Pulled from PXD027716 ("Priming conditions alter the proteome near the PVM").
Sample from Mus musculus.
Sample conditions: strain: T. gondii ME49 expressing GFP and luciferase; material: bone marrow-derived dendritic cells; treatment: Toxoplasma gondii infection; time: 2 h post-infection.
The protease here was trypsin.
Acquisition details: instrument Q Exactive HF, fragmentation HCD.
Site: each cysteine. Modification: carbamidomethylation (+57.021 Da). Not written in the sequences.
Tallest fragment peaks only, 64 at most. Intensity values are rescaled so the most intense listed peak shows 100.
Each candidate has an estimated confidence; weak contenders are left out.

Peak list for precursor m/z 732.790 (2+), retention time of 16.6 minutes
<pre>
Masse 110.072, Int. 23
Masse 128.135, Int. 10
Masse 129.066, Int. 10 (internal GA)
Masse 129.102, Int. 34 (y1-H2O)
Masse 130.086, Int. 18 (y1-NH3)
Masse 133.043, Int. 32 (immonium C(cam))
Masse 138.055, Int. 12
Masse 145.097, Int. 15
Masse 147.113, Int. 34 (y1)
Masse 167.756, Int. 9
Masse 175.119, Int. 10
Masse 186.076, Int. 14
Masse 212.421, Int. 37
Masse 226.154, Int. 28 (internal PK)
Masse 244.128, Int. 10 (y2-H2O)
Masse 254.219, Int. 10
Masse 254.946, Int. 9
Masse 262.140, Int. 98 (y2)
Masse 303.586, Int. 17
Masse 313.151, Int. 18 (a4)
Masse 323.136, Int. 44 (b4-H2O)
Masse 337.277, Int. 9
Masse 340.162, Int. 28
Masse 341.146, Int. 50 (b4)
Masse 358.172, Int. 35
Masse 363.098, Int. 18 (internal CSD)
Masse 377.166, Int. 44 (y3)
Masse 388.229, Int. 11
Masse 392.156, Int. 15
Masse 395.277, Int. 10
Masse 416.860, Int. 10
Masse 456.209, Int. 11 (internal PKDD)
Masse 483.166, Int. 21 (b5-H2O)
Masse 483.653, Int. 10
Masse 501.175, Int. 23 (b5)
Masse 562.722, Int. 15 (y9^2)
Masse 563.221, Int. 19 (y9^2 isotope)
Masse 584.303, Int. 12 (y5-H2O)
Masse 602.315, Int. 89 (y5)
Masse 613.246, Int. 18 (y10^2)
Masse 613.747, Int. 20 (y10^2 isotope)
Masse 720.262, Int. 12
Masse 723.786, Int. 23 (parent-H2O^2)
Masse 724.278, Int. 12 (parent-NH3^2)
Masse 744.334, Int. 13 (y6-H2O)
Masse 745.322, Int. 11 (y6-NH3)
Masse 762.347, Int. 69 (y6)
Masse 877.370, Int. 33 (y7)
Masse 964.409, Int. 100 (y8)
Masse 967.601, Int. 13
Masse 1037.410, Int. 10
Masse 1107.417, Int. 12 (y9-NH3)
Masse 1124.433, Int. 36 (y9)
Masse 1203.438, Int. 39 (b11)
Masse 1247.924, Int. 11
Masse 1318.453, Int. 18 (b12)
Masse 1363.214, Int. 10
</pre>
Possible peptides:
  (-17.03)-QGATCSDCPKDDK, probability 0.99
Modified residues: cyclisation to pyroglutamate on the N-terminus; Chemical formula: C56H89N17O25S2; Calculated monoisotopic mass: 1463.5657 Da; Share of listed intensity explained: 75%; Backbone bonds with an ion: 9 of 12; Protein: Glioma pathogenesis-related protein 1 (Glipr1, Q9CWG1); Taxon: Mus musculus; Order taken from the database: Q1-A3, P9-K10